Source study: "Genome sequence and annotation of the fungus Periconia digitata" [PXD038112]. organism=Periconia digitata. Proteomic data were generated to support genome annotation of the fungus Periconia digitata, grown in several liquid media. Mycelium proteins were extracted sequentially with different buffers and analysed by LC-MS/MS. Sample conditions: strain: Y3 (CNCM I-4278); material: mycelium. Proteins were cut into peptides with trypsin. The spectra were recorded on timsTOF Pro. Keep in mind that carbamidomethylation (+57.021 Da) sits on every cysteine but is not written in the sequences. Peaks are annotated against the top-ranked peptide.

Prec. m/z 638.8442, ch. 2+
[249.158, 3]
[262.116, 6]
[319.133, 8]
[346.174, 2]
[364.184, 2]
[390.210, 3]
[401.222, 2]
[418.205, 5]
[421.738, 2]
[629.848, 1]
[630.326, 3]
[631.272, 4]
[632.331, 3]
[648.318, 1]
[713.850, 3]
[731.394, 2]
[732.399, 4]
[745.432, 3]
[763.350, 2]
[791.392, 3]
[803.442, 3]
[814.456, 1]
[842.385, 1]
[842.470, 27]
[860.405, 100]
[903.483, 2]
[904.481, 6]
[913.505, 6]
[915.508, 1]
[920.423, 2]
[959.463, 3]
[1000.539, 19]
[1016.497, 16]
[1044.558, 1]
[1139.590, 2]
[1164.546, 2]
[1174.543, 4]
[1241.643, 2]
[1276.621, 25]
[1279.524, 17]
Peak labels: y6 632.331; y8 +PI 842.470; y8^2+ 421.738; y9 +A 913.505; y10 +S 1000.539; b3 +YIS 364.184; b3-H2O 346.174; a2 249.158; prec-H2O^2+ 629.848; prec-NH3^2+ 630.326
First choice: YISAPIGVTAER (90%)
Molecular formula: C57H93N15O18
Calculated mass: 1275.6823 Da
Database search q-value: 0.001
Source protein: Eukaryotic translation initiation factor 3 subunit F (PDIGIT_LOCUS11148, A0A9W4UKT9)
Residues: 207-218
Species: Periconia digitata
Cleavage: one end was not made by the enzyme
Residues whose order the peaks leave open: Y1-I2, P5-I6, G7-R12